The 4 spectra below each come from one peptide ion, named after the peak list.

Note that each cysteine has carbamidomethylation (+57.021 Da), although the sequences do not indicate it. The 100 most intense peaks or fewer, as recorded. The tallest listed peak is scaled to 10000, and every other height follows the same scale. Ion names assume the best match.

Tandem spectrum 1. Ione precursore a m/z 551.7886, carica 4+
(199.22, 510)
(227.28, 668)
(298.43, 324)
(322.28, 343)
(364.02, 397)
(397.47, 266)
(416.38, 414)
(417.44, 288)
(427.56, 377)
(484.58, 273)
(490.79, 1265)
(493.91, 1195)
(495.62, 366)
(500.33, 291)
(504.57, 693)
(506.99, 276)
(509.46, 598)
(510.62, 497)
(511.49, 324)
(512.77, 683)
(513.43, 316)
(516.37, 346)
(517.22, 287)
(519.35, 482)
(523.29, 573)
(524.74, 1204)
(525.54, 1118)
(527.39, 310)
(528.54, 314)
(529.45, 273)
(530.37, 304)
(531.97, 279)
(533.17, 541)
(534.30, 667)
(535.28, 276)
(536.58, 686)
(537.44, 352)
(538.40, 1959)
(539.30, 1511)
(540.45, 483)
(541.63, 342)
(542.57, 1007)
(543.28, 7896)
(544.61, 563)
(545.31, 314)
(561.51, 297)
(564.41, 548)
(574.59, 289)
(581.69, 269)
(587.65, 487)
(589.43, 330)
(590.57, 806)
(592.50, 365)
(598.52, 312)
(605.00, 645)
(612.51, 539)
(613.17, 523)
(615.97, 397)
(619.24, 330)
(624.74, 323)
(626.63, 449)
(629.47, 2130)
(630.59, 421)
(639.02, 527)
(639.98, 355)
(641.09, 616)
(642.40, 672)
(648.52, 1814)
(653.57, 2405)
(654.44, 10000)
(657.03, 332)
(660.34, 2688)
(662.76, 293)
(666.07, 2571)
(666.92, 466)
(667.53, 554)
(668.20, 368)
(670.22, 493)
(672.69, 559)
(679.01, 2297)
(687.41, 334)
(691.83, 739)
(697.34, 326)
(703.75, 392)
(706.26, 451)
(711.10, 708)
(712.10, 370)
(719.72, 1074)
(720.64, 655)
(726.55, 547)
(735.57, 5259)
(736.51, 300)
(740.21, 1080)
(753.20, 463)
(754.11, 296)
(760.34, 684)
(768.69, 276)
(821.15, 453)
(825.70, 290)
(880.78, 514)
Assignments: [(660.34, "y(5)-NH3+ or y(19)+++"), (524.74, "y(9)++"), (493.91, "y(13)+++"), (740.21, "y(13)++"), (590.57, "y(10)++"), (564.41, "y(4)+")]
Ranking:
1. IIAEGANGPTTMGADKIFLER - good, 90%
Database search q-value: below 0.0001 | Precursor neutral mass: 2203.125 Da

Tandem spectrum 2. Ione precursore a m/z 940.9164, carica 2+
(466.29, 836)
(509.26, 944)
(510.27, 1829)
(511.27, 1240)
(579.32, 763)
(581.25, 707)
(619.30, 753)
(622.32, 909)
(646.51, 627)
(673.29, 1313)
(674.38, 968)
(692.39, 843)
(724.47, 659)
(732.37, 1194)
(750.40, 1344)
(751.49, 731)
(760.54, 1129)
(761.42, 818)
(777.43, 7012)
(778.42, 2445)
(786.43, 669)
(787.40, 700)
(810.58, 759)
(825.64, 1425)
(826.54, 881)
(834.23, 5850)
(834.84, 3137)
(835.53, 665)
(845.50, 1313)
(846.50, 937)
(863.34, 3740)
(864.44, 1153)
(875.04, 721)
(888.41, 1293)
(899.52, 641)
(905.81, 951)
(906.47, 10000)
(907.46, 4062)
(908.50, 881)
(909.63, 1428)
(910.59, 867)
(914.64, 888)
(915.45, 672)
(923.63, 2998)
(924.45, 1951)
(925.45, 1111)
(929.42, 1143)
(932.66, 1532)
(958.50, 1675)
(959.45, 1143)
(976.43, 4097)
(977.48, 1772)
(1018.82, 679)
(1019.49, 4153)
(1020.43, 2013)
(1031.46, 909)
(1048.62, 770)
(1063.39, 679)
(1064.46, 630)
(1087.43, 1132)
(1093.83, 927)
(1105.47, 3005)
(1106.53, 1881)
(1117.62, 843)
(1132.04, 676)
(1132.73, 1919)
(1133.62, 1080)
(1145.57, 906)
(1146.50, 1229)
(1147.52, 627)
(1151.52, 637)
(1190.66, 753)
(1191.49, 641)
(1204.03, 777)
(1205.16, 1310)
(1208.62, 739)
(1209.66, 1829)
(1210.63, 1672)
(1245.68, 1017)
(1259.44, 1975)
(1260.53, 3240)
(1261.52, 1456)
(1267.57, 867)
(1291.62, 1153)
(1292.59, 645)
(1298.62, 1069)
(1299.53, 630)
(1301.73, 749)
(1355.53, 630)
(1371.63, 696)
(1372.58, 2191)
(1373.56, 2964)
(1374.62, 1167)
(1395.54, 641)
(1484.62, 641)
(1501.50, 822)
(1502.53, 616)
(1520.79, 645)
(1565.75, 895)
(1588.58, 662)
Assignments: [(834.23, "y(13)++ or b(7)-NH3+"), (1372.58, "y(11)+"), (1259.44, "y(10)+"), (510.27, "y(4)+"), (673.29, "y(5)+"), (760.54, "y(12)++"), (509.26, "b(4)+"), (622.32, "b(5)+"), (1145.57, "y(9)+"), (1190.66, "b(10)-H2O+"), (1208.62, "b(10)+"), (1371.63, "b(11)+"), (786.43, "y(6)+"), (1355.53, "y(11)-NH3+")]
Ranking:
1. DVFM[Oxidation]LNDDELYESFK - good, 90%
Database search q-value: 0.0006 | Precursor neutral mass: 1879.818 Da

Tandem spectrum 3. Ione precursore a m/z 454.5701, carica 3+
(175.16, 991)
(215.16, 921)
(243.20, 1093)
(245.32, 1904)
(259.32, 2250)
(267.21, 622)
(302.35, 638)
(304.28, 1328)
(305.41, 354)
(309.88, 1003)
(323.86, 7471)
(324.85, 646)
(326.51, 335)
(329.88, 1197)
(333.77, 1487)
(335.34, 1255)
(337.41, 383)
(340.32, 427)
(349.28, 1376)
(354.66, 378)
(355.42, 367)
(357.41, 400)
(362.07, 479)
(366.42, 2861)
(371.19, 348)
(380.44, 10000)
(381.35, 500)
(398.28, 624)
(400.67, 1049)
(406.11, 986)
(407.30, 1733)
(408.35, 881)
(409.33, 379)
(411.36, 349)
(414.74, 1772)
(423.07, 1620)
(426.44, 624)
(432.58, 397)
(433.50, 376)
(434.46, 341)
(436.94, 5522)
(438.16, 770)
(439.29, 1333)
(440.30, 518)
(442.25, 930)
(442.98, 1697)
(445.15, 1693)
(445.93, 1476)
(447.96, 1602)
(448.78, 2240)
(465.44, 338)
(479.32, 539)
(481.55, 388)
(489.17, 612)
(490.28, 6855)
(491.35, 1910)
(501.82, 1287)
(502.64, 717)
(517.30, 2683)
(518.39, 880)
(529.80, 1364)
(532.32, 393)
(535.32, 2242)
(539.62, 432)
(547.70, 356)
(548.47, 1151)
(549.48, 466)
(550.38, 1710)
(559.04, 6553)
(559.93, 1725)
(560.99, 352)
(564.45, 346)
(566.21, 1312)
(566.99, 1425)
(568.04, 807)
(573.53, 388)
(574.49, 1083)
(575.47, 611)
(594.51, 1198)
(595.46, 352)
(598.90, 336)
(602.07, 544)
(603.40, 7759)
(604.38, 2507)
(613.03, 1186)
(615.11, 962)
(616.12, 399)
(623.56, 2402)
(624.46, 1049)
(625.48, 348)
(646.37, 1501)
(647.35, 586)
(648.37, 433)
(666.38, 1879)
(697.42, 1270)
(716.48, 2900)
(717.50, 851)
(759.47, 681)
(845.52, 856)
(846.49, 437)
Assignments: [(380.44, "b(6)++"), (603.40, "y(4)+"), (323.86, "b(5)++"), (490.28, "y(3)+"), (436.94, "b(7)++"), (716.48, "y(5)+"), (517.30, "b(4)+"), (604.38, "y(4)+ isotope"), (259.32, "b(4)++"), (448.78, "parent-H2O+++"), (491.35, "y(3)+ isotope"), (646.37, "b(5)+"), (529.80, "b(8)++"), (304.28, "y(2)+"), (594.51, "b(9)++"), (613.03, "y(9)++"), (548.47, "y(8)++"), (175.16, "y(1)+"), (518.39, "b(4)+ isotope"), (845.52, "y(6)+"), (717.50, "y(5)+ isotope"), (759.47, "b(6)+"), (267.21, "b(2)+"), (647.35, "b(5)+ isotope"), (846.49, "y(6)+ isotope")]
Ranking:
1. HELHELLWER - firm, 99%
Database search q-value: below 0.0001 | Precursor neutral mass: 1360.688 Da

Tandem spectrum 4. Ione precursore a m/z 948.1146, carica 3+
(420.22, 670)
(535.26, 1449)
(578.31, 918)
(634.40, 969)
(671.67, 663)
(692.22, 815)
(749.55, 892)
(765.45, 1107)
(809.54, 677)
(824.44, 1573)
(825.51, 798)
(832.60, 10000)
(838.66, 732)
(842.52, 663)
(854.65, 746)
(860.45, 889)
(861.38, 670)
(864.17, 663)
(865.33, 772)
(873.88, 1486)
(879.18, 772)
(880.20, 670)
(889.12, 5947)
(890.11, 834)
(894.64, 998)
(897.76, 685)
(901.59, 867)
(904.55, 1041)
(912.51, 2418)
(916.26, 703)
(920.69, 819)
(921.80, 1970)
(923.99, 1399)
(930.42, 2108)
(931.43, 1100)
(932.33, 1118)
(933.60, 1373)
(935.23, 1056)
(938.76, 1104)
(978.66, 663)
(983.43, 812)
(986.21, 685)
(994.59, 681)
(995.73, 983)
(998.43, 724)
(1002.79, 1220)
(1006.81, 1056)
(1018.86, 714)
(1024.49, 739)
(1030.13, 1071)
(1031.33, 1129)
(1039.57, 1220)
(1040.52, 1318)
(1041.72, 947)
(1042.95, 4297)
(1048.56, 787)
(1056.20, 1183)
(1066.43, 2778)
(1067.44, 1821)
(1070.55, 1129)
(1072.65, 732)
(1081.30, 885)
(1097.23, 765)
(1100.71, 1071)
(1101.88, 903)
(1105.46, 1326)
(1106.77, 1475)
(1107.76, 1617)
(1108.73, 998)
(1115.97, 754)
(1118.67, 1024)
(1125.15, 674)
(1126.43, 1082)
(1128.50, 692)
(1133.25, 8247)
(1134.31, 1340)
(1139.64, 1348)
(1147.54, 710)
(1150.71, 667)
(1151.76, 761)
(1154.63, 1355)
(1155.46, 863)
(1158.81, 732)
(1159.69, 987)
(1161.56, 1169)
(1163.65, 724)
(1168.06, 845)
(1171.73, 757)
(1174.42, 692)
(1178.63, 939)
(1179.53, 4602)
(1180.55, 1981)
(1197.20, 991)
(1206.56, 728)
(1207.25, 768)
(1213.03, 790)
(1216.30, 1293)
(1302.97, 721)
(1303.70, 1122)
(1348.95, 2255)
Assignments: [(832.60, "y(14)++"), (1133.25, "y(19)++"), (889.12, "y(15)++"), (1179.53, "b(10)+"), (1066.43, "b(9)+"), (912.51, "y(7)+"), (1180.55, "b(10)+ isotope"), (1067.44, "b(9)+ isotope"), (535.26, "y(4)+"), (1154.63, "b(20)++"), (1139.64, "y(9)+"), (1040.52, "y(8)+"), (1039.57, "b(18)++"), (1161.56, "b(10)-H2O+"), (765.45, "y(6)+"), (938.76, "y(16)++"), (634.40, "y(5)+"), (578.31, "b(5)+"), (1206.56, "y(20)++"), (420.22, "y(3)+")]
Ranking:
1. DAEDFPYEVLPADQIVQFMVDCIK - firm, 99%
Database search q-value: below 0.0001 | Precursor neutral mass: 2841.322 Da

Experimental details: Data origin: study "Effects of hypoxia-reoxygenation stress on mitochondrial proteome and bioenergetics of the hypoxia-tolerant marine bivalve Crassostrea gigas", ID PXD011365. Taxon: Magallana gigas. The study asks how hypoxia-reoxygenation stress changes mitochondrial function and the mitochondrial proteome and phosphoproteome of the hypoxia-tolerant Pacific oyster. Gill mitochondria from oysters exposed to normoxia (control), 24 h hypoxia, or hypoxia followed by 1 h reoxygenation were analysed. Total mitochondrial proteome (n=3 per condition) and phosphoprotein-enriched fractions (n=5 per condition) were measured. The enzyme used for digestion was trypsin. Low-resolution MS/MS; allow 0.5 m/z on fragment masses.